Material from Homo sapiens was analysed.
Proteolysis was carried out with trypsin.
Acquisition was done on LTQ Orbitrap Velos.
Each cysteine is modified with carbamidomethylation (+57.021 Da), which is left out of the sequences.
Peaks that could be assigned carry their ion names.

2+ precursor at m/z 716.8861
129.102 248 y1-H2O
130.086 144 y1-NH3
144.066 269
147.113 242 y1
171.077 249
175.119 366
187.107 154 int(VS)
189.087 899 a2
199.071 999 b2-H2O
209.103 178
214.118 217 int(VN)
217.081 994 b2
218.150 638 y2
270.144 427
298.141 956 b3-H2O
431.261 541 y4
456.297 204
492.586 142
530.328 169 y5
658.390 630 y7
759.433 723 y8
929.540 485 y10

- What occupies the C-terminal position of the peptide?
  Lysine [K].

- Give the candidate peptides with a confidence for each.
  - DTVSTGLTGAVNVAK	0.99

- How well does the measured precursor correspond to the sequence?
  Calculation gives m/z 716.8857, hence an error of +0.5 ppm.

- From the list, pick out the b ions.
  b2.

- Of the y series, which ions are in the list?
  y1, y2, y4, y5, y7, y8 and y10.

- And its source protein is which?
  Perilipin-4 (PLIN4, Q96Q06), residues 170 to 184.